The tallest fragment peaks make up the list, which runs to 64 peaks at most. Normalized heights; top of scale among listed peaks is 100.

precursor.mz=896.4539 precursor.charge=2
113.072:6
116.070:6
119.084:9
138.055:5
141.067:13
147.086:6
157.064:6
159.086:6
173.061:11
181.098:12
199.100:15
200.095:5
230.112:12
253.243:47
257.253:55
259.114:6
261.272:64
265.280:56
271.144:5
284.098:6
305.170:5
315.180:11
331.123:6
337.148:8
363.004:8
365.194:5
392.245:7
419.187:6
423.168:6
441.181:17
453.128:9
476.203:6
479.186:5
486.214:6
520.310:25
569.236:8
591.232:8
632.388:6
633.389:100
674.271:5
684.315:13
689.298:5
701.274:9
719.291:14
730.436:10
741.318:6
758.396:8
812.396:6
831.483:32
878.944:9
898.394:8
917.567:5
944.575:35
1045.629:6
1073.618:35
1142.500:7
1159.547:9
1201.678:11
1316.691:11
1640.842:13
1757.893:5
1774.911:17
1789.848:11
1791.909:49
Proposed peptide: (+304.21)-SQLPTLEQDGGTQN - 0.99
Formula: C68[13C]7H123N19[15N]2O29
Calculated monoisotopic mass: 1790.8971 Da
Error: -2.2 ppm
Intensity explained: 41%
Backbone bonds with an ion: 10 of 13
Protein's organism: Cricetulus griseus
Specificity: one end was not made by the enzyme
Fragment ions: 331.123: int DGGT; 392.245: b1; 419.187: y4; 476.203: y5; 486.214: int LEQD; 520.310: b2; 591.232: y6; 633.389: b3; 684.315: int PTLEQD; 701.274: y7-H2O; 719.291: y7; 730.436: b4; 831.483: b5; 944.575: b6; 1073.618: b7; 1142.500: y11-NH3; 1201.678: b8; 1316.691: b9; 1791.909: parent

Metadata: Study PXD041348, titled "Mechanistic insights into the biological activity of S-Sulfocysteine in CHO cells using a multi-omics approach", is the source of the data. Species: Cricetulus griseus. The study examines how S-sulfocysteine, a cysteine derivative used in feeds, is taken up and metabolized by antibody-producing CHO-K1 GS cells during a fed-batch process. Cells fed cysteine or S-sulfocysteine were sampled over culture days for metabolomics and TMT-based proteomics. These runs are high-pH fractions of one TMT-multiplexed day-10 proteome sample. Cell pellets lysed in RIPA, reduced/alkylated, on-bead trypsin digestion (KingFisher), TMTpro 16plex labeling, mixed, high-pH reversed-phase fractionation; nanoLC on Aurora C18 column with timsTOF Pro in DDA-PASEF positive mode. Conditions of this sample: run type: fraction series; strain: CHO-K1 GS; material: cells; extract: tryptic peptides, high pH reversed-phase fraction; fraction: fraction 1. Protease: trypsin. The instrument in this experiment was timsTOF Pro.